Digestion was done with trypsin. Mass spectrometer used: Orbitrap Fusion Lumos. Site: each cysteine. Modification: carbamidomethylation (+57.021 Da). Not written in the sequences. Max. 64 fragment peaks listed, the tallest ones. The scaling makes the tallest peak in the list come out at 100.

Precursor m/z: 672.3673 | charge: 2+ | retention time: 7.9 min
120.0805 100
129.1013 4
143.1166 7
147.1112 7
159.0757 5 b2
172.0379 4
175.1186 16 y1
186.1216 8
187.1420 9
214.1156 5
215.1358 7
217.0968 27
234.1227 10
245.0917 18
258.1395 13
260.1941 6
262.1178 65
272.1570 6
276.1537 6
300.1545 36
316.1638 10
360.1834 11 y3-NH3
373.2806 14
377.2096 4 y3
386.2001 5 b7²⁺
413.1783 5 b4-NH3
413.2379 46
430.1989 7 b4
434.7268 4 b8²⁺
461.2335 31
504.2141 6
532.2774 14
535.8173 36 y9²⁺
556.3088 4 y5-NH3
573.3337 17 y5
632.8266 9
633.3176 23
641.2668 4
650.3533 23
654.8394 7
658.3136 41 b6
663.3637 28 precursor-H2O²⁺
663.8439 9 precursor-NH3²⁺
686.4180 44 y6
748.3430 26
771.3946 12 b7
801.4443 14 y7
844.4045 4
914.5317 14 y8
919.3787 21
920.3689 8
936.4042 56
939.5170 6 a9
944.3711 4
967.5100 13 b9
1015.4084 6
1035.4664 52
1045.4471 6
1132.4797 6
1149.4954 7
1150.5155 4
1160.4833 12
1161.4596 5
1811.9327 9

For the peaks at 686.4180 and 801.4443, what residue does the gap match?
Gap 115.0263: aspartate (D), residue mass 115.0269.

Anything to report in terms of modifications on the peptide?
Modifications to report: none.

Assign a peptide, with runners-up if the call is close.
GTDRLDLPVTTR, very high, 99%

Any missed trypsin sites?
The count is 1, after R4.

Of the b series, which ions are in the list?
b2, b4, b6, b7, b8 and b9.

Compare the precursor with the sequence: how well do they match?
Calculation gives m/z 672.3675, hence an error of -0.3 ppm.

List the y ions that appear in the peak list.
y1, y3, y5, y6, y7, y8 and y9.